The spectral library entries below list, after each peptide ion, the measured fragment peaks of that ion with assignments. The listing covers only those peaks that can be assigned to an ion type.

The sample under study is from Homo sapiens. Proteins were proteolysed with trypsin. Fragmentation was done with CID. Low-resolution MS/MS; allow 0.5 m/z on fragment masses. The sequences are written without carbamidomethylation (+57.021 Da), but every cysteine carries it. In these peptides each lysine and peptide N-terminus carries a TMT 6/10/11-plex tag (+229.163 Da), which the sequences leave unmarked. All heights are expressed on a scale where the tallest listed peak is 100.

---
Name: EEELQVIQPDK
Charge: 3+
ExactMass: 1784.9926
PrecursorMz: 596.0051
productMz: [294.79, 376.26, 377.18, 429.82, 479.38, 491.23, 535.89, 588.24, 648.37, 699.26, 716.32, 717.41, 858.34, 859.35, 957.36, 958.42, 1070.50, 1071.55, 1198.61, 1199.79]
rel: [17, 15, 3, 10, 71, 5, 84, 100, 2, 6, 21, 4, 16, 3, 27, 7, 6, 2, 6, 2]
ion: ["y3++", "y1", "y1 M+1", "b5++", "b6++", "y2", "b7++", "y3", "b9++", "y4-NH3", "y4", "y4 M+1", "b5", "b5 M+1", "b6", "b6 M+1", "b7", "b7 M+1", "b8", "b8 M+1"]
P(correct): 99%

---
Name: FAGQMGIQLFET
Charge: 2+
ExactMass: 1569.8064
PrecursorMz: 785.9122
productMz: [377.19, 378.14, 396.14, 448.23, 491.21, 509.12, 633.35, 637.35, 776.84, 821.30, 934.53, 1062.59, 1175.57, 1322.70, 1323.76]
rel: [5, 6, 5, 5, 5, 5, 10, 24, 100, 8, 51, 32, 29, 17, 7]
ion: ["b1", "y3-H2O", "y3", "b2", "y4-H2O", "y4", "b4", "y5", "prec-H2O++", "b6", "b7", "b8", "b9", "b10", "b10 M+1"]
P(correct): 99%

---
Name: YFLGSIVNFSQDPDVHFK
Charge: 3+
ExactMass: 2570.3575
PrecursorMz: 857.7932
productMz: [330.78, 376.25, 380.18, 486.38, 523.29, 540.42, 626.90, 635.76, 651.49, 653.31, 660.44, 710.26, 727.09, 759.34, 779.36, 781.79, 792.10, 797.38, 892.42, 910.46, 971.48, 972.56, 1009.47, 1086.44, 1087.50, 1098.56, 1123.48, 1124.48, 1270.64, 1301.61, 1600.82, 1601.78]
rel: [24, 49, 22, 100, 77, 12, 16, 17, 10, 18, 69, 11, 21, 22, 22, 20, 11, 29, 11, 40, 79, 22, 67, 25, 11, 18, 24, 11, 13, 13, 55, 29]
ion: ["y3++", "y1", "y4++", "y6++", "y2", "b2", "b9-H2O++", "b9++", "y9++", "b3", "y3", "b4", "y17+++", "y4", "b5-H2O", "y11++", "b12-H2O++", "b5", "b6-H2O", "b6", "y6", "y6 M+1", "b7", "y7", "y7 M+1", "b17++", "b8", "b8 M+1", "b9", "y9", "b12", "b12 M+1"]
P(correct): 99%